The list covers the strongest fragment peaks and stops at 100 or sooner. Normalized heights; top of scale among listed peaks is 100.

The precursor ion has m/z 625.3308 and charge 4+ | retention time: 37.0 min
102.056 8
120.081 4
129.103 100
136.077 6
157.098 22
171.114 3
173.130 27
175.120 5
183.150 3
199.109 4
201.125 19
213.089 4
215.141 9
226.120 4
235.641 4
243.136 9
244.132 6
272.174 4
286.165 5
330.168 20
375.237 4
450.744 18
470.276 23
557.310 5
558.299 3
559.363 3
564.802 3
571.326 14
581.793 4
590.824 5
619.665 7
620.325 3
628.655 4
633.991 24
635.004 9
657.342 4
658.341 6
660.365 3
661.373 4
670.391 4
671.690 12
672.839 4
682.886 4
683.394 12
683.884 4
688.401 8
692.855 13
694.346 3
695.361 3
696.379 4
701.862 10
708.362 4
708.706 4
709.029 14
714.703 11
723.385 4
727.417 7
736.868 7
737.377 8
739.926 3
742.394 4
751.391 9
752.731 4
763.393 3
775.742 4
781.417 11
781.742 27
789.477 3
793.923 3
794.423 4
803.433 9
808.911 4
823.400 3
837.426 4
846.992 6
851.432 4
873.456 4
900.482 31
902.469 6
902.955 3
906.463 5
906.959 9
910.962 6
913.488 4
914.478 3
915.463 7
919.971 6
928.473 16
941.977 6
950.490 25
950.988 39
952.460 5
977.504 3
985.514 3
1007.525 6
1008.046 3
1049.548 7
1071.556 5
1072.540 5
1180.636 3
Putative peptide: GVSLELPTDVVVAPGLGEGVTPTPR with a potassium ion in place of a proton (+37.956 Da); the site is not settled - 90%
Protein: Phosphoglycerate kinase (pgk, A0A8S0WDY2)
Location: 258-282
Organism: Acididesulfobacillus acetoxydans
Observed mass: 2497.294 Da
Explained peaks: 175.120 (y1), 272.174 (y2), 470.276 (y4), 235.641 (y4²⁺), 571.326 (y5), 286.165 (y5²⁺), 670.391 (y6), 727.417 (y7), 913.488 (y9), 1180.636 (y12), 590.824 (y12²⁺), 851.432 (y17²⁺), 950.490 (y19²⁺), 1071.556 (y21²⁺), 157.098 (b2), 244.132 (b3), 941.977 (y19-NH3²⁺), 226.120 (b3-H2O), 129.103 (a2), 330.168 (internal SLE), 102.056 (imm E), 950.988 (y19²⁺ isotope)

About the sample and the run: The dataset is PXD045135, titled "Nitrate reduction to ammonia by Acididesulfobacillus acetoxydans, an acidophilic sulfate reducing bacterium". Species sampled: Acididesulfobacillus acetoxydans. Proteolytic enzyme: trypsin. Precursors were fragmented using HCD; instrument: Orbitrap Exploris 480.